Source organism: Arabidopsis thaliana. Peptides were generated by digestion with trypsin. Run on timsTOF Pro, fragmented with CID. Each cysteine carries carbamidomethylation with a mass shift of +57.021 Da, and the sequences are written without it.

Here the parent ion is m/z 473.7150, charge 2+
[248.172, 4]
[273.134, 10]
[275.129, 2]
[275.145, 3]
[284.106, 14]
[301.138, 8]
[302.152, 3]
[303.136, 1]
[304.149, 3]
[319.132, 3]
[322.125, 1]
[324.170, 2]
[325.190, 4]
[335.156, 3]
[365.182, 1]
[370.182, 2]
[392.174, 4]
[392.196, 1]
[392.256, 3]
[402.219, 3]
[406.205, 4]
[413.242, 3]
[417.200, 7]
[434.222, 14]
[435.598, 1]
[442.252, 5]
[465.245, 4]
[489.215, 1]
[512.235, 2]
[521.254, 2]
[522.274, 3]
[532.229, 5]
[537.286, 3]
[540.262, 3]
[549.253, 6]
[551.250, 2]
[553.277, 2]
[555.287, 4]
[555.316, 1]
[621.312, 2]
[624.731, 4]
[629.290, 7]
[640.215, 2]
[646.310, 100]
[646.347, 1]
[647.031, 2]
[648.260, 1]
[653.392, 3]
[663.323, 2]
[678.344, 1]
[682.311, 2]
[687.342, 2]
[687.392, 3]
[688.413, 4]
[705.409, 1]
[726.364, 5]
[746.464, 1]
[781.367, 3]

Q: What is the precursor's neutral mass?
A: It comes to 945.415 Da, via (m/z − 1.00728) × 2.

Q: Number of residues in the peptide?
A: A total of 7 residues.

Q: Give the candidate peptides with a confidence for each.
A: YHPDVCR
ID confidence: 0.95
Other contenders: none close

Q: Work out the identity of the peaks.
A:
y2 335.156
y3 434.222
y4 549.253
y4++ 275.129
y5 646.310
b2 301.138
y3-NH3 417.200
y4-NH3 532.229
y5-NH3 629.290
a2 273.134
a3 370.182

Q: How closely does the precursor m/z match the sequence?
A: The calculated m/z is 473.7136, so the error is +2.9 ppm.

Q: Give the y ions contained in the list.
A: y2, y3, y4 and y5.